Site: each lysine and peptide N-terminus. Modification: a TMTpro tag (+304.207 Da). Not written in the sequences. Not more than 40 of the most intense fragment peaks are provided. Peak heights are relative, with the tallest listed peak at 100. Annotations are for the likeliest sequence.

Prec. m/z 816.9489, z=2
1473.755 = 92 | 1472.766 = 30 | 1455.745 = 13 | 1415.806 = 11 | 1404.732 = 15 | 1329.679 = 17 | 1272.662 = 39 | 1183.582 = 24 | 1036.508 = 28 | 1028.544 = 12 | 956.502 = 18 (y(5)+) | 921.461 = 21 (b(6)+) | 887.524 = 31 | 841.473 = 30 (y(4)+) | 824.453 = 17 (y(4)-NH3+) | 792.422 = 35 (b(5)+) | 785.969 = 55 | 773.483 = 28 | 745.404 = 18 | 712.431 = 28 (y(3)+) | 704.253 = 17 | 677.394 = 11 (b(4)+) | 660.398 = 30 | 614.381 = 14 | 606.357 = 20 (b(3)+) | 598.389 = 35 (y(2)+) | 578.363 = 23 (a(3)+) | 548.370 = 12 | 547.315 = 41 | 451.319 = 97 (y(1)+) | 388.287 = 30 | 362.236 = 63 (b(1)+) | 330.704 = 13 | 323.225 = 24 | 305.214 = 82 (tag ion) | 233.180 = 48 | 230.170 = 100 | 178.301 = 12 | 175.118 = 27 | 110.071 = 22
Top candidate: GPFADENFK
Conf.: 99%
Precursor error: +1.7 ppm
Bond coverage: 7 of 8
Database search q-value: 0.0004
Precursor neutral mass: 1631.883 Da
Residues whose order the peaks leave open: P2-F3

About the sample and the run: Origin (species): Mus musculus. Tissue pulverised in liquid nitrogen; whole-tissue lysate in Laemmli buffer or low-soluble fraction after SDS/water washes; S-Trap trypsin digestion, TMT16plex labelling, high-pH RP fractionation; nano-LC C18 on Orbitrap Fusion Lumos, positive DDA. Recorded for this sample: strain: C57BL/6J; genotype: wild type; mixed in run: ages 6, 15, 24 and 30 months. Protease used: trypsin. The instrument in this experiment was Orbitrap Fusion Lumos.